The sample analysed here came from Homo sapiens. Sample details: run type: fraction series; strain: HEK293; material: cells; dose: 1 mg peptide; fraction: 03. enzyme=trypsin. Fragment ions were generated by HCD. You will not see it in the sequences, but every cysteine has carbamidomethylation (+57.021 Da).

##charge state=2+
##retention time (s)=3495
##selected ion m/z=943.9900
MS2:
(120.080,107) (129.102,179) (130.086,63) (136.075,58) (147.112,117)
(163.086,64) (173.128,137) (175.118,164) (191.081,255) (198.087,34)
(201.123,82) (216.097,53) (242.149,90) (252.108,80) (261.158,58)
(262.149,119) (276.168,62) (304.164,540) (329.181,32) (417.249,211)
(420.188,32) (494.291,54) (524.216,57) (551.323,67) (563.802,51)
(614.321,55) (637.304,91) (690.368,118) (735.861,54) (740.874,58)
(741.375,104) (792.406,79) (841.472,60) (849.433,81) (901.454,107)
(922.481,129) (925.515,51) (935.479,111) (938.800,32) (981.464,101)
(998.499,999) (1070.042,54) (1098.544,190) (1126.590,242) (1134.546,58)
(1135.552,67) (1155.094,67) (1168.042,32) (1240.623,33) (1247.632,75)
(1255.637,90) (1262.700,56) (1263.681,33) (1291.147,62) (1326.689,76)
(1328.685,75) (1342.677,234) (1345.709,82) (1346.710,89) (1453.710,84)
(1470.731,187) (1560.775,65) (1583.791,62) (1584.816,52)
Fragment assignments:
ion	m/z
y(1) +R	175.118
y(2) +S	262.149
y(7)	901.454
y(8) +P	998.499
y(9) +K	1126.590
y(9)++	563.802
y(10) +E	1255.637
y(11) +S	1342.677
y(12) +Q	1470.731
y(12)++	735.861
y(13) +I	1583.791
y(13)++	792.406
b(1) +(carb)-F	191.081
b(2) +I	304.164
b(3) +I	417.249
y(8)-NH3	981.464
y(12)-NH3	1453.710
b(5)-H2O	614.321
a(1)	163.086
a(2)	276.168
precursor-NH3++	935.479
int(QS-H2O)	198.087
int(QS)	216.097
int(IQ)	242.149
int(IQS)	329.181
imm(F)	120.080
imm(Y)	136.075
Best match: (carb)-FIIQSEKPPHYLESR
Estimated confidence: very strong
Competing matches: nothing close
PTMs: carbamylation on the N-terminus
Elemental formula: C86H131N23O25
Precursor mass error: -1.7 ppm
Share of listed intensity explained: 60%
Backbone bonds with an ion: 10 of 14
Organism: Homo sapiens
Neutral mass: 1885.965 Da
Residues the ladder does not order: P9-E13